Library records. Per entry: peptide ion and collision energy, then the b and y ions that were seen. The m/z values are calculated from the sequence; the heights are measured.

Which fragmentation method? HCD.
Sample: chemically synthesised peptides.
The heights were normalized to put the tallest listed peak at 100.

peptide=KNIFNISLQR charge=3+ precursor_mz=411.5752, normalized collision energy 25
175.119|6.0 = y1
208.634|4.0 = y3++
243.145|1.0 = b2
252.150|6.0 = y4++
303.178|18.0 = y2
308.692|2.0 = y5++
309.174|3.0 = b5++
356.229|9.0 = b3
409.232|4.0 = b7++
416.262|45.0 = y3
503.298|100.0 = b4
616.378|8.0 = y5
617.341|37.0 = b5
730.421|11.0 = y6

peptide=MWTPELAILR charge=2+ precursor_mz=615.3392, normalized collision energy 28
175.119|3.0 = y1
288.203|2.0 = y2
318.127|47.0 = b2
401.287|3.0 = y3
406.255|22.0 = y7++
419.175|24.0 = b3
456.779|16.0 = y8++
472.324|6.0 = y4
585.408|9.0 = y5
714.451|6.0 = y6
811.504|100.0 = y7
912.551|58.0 = y8
1098.631|6.0 = y9

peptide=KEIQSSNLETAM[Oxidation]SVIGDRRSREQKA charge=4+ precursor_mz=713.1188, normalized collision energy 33
240.133|92.9 = y6+++
258.145|21.4 = b2
344.200|85.7 = y8+++
371.229|42.9 = b3
450.743|21.4 = b8++
515.797|100.0 = y8++
565.788|14.3 = b10++
573.969|28.6 = y15+++
586.320|50.0 = b5
607.651|35.7 = y16+++
650.666|21.4 = y17+++
673.352|14.3 = b6
688.360|35.7 = y18+++
751.413|35.7 = y13++
755.385|42.9 = y20+++
784.396|78.5 = y21+++
787.394|92.9 = b7
824.931|28.6 = y14++
827.082|42.9 = y22+++
860.450|21.4 = y15++
864.777|92.9 = y23+++
900.479|50.0 = b8
907.791|92.9 = y24+++
910.973|57.1 = y16++
975.495|28.6 = y17++
1029.521|28.6 = b9
1132.574|28.6 = y20++

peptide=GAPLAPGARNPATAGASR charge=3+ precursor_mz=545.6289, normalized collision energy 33
175.119|1.0 = y1
226.119|3.0 = b3
339.203|3.0 = b4
390.210|1.0 = y4
410.240|4.0 = b5
461.247|1.0 = y5
562.294|3.0 = y6
564.797|3.0 = y12++
613.323|100.0 = y13++
648.842|51.0 = y14++
705.384|18.0 = y15++
730.384|3.0 = y8
753.910|10.0 = y16++

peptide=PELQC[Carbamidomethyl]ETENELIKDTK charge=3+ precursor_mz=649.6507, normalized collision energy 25
147.113|4.0 = y1
227.103|23.0 = b2
248.160|66.0 = y2
340.187|9.0 = b3
359.229|3.0 = y6++
363.187|5.0 = y3
468.245|8.0 = b4
480.772|6.0 = y8++
491.282|7.0 = y4
545.293|2.0 = y9++
595.817|5.0 = y10++
604.366|10.0 = y5
628.276|4.0 = b5
660.338|3.0 = y11++
717.451|8.0 = y6
740.353|16.0 = y12++
757.319|7.0 = b6
804.383|13.0 = y13++
846.493|3.0 = y7
850.396|100.0 = b14++
858.366|3.0 = b7
860.925|40.0 = y14++
900.920|3.0 = b15++
925.446|14.0 = y15++
960.536|5.0 = y8
987.409|4.0 = b8
1089.579|2.0 = y9
1101.452|2.0 = b9
1190.626|1.0 = y10
1230.494|4.0 = b10
1343.578|1.0 = b11
1456.662|2.0 = b12